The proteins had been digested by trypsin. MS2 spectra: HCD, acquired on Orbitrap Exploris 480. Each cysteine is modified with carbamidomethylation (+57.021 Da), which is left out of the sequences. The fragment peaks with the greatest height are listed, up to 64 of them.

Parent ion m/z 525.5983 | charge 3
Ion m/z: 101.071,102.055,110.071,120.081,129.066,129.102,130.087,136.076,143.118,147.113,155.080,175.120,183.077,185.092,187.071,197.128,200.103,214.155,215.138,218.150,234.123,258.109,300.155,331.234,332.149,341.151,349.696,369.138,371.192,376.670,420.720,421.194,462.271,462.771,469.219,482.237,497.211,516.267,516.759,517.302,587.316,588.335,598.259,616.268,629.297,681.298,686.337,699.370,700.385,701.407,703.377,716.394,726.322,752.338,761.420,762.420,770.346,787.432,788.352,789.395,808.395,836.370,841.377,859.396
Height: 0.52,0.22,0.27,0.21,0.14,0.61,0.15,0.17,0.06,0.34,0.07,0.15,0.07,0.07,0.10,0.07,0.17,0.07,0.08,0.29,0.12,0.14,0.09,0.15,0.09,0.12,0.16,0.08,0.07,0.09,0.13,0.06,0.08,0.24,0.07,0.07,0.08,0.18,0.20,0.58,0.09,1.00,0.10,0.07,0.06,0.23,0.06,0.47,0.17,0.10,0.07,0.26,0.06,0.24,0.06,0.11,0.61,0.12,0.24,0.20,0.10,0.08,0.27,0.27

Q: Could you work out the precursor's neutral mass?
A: It is 1573.773 Da, since (m/z − 1.00728) × 3 gives that value.

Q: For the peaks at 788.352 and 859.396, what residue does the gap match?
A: The difference is 71.044, which corresponds to alanine (A), residue mass 71.037.

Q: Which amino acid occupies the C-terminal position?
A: Lysine (K).

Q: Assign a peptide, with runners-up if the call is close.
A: ETFHTTAAQAGEIAK
Reliability: 99%
Not ruled out: none in contention

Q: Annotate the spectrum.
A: y1 (147.113) | y2 (218.150) | y3 (331.234) | y5 (517.302) | y6 (588.335) | y7 (716.394) | y8 (787.432) | b5 (616.268) | b7 (788.352) | b8 (859.396) | y1-H2O (129.102) | y1-NH3 (130.087) | y7-NH3 (699.370) | y7-H2O²⁺ (349.696) | b4-H2O (497.211) | b5-H2O (598.259) | b7-H2O (770.346) | b8-H2O (841.377) | b8-H2O²⁺ (421.194) | a1 (102.055) | AG internal (129.066) | GE internal (187.071) | AQ internal (200.103) | AGE internal (258.109) | GEI internal (300.155) | AGEI internal (371.192) | Q immonium (101.071) | H immonium (110.071) | F immonium (120.081)

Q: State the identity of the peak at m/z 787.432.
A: At m/z 787.432: y8, corresponding to the last 8 residues (AQAGEIAK), charge 1+.

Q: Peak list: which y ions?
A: y1, y2, y3, y5, y6, y7 and y8.

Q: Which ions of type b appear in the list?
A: b5, b7 and b8.

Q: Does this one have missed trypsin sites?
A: It has none.